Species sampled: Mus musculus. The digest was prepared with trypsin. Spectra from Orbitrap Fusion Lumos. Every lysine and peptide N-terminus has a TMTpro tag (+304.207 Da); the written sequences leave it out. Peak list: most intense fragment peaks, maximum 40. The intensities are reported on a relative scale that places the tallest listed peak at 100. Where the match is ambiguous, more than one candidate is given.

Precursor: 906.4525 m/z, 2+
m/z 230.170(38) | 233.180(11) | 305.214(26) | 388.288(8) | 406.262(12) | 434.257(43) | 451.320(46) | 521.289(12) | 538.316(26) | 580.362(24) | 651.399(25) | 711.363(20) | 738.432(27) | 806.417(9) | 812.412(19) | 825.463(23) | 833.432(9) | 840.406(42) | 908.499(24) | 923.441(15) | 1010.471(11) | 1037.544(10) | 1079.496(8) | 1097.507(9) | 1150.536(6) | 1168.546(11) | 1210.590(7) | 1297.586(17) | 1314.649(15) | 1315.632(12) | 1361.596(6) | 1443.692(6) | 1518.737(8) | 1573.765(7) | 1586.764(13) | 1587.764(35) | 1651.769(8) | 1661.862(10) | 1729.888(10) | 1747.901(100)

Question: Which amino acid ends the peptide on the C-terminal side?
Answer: K (lysine).

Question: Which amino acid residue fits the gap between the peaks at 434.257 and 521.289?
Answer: The two peaks differ by 87.032; this matches serine (S), residue mass 87.032.

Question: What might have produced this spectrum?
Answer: ESW[Trp->Kynurenin]EM[Oxidation]SSAEK (high)

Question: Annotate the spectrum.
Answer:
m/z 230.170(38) ? | 233.180(11) ? | 305.214(26) whole tag | 388.288(8) ? | 406.262(12) a1+ | 434.257(43) b1+ | 451.320(46) y1+ | 521.289(12) b2+ | 538.316(26) ? | 580.362(24) y2+ | 651.399(25) y3+ | 711.363(20) b3+ | 738.432(27) y4+ | 806.417(9) ? | 812.412(19) a4+ | 825.463(23) y5+ | 833.432(9) ? | 840.406(42) b4+ | 908.499(24) y6-CH4SO+ | 923.441(15) b5-CH4SO+ | 1010.471(11) b6-CH4SO+ | 1037.544(10) y7-CH4SO+ | 1079.496(8) ? | 1097.507(9) b7-CH4SO+ | 1150.536(6) ? | 1168.546(11) b8-CH4SO+ | 1210.590(7) ? | 1297.586(17) b9-CH4SO+ | 1314.649(15) y9-CH4SO+ | 1315.632(12) ? | 1361.596(6) b9+ | 1443.692(6) ? | 1518.737(8) ? | 1573.765(7) ? | 1586.764(13) ? | 1587.764(35) ? | 1651.769(8) ? | 1661.862(10) ? | 1729.888(10) ? | 1747.901(100) ?

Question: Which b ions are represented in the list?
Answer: b1, b2, b3, b4 and b9.

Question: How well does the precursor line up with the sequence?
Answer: From the calculated m/z, 906.4525, an error of 0.0 ppm follows.